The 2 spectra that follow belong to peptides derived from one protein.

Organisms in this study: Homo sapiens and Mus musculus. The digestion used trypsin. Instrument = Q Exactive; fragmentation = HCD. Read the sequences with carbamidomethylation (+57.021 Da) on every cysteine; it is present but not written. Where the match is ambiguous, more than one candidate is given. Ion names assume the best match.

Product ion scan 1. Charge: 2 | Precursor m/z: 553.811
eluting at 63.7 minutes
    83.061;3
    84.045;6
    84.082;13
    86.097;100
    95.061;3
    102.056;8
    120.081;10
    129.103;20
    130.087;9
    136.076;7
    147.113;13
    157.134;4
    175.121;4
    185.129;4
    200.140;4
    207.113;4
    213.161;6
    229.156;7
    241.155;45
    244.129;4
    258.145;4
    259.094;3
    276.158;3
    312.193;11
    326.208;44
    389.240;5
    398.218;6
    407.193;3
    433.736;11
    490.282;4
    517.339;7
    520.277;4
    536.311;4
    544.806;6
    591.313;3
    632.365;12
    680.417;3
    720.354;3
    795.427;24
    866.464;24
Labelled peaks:
ion	m/z
y1+	147.113
y2+	276.158
y3+	389.240
y4+	517.339
y5+	632.365
y6+	795.427
y6++	398.218
y7+	866.464
y7++	433.736
y8++	490.282
b2+	241.155
b3+	312.193
y1-H2O+	129.103
y1-NH3+	130.087
y2-H2O+	258.145
a2+	213.161
parent-H2O++	544.806
int. LA-CO	157.134
int. LA	185.129
int. DK	244.129
int. YDK	407.193
int. YDKL	520.277
Imm-E-H2O	84.045
Imm-K-NH3	84.082
Imm-L/I	86.097
Imm-E	102.056
Imm-Y	136.076
Match: [Formyl]-VLAYDKLEK
Posterior probability: 0.85

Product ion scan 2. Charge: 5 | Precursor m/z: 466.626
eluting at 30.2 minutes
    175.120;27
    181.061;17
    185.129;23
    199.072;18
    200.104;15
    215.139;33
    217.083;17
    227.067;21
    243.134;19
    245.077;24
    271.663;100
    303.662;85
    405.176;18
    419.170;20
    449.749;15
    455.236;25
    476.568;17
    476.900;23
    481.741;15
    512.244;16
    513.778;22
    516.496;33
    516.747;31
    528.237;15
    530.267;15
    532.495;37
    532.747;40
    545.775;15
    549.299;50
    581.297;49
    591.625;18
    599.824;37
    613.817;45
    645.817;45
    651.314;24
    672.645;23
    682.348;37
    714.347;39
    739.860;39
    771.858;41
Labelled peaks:
ion	m/z
y1+	175.120
y4++	303.662
y7++	481.741
y8++	545.775
y9++	581.297
y10++	645.817
y11++	714.347
y11+++	476.568
y12++	771.858
y16+++	672.645
b2+	185.129
y4-CH4SO++	271.663
y7-CH4SO++	449.749
y8-CH4SO++	513.778
y9-CH4SO++	549.299
y10-CH4SO++	613.817
y11-CH4SO++	682.348
y12-CH4SO++	739.860
int. DM[Oxidation]R	419.170
y11+++ M+1	476.900
Match: ALEDETKN[Deamidated]HEAQIQDM[Oxidation]RQR
Posterior probability: 0.90
Alternative assignments: ALEDETKNHEAQIQDM[Oxidation]RQR with an M+1 precursor [0.10]

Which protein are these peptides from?
Myosin-10 (Myh10, Q61879, Mus musculus).